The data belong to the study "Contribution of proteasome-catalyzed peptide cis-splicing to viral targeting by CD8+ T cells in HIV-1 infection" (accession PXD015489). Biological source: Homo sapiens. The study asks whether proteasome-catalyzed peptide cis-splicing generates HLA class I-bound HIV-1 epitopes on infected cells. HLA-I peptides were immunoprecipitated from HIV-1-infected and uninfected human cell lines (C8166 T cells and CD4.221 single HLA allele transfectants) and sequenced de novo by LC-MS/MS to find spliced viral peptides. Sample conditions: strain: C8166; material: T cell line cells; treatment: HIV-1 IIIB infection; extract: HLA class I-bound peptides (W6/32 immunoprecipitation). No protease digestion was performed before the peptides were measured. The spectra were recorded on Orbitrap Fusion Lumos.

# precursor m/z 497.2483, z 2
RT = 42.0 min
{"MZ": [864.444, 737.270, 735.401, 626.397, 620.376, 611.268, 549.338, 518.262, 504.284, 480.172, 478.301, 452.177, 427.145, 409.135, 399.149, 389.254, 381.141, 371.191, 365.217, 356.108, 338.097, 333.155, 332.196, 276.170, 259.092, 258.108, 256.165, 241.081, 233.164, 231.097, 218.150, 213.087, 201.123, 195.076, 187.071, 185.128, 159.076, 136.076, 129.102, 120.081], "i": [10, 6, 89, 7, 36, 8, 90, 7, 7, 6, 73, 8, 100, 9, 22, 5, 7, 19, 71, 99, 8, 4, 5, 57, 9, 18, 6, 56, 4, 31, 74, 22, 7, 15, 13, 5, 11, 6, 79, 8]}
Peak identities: immonium F = 120.081, int DA-CO = 159.076, int AL = 185.128, int DA = 187.071, y2-NH3 = 201.123, y2 = 218.150, a2 = 231.097, b2-H2O = 241.081, int AAL = 256.165, int DAA = 258.108, b2 = 259.092, int FK = 276.170, int ALF = 332.196, b3-H2O = 356.108, y3 = 365.217, int DAAL = 371.191, int LFK = 389.254, b4-H2O = 427.145, y4 = 478.301, y5 = 549.338, b6-H2O = 611.268, y6 = 620.376, y7 = 735.401, y8 = 864.444
Hits:
1. EEDAALFKA | 99%
PTMs: none
Calculated mass: 992.4815 Da
Bonds covered: 7 of 8
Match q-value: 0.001
Species: Homo sapiens
Measured neutral mass: 992.482 Da
Residues whose order the peaks leave open: K8-A9